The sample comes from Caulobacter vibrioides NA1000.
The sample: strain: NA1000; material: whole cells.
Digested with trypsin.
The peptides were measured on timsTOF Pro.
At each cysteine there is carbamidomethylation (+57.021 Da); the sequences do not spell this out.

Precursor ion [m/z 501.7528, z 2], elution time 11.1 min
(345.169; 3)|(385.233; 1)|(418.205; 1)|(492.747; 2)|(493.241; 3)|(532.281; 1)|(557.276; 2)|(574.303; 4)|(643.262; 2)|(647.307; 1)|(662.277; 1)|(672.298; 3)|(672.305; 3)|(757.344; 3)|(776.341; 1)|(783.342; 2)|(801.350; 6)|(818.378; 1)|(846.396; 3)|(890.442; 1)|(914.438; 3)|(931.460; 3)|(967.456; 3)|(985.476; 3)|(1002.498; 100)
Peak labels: 574.303 [y4] | 345.169 [y5^2 +D] | 818.378 [y6 +E] | 931.460 [y7 +L] | 557.276 [y4-NH3] | 672.305 [y5-NH3] | 801.350 [y6-NH3] | 914.438 [y7-NH3] | 492.747 [precursor-H2O^2] | 493.241 [precursor-NH3^2] | 1002.498 [precursor]
Best hit: ALEDENRR, very strong, 99%
Theoretical neutral mass: 1001.4890 Da; Precursor error: +2.0 ppm; Intensity explained: 84%; From protein: Transposase (CCNA_00548, A0A0H3CAT5); Location: 58-65; Protein's organism: Caulobacter vibrioides; Measured neutral mass: 1001.491 Da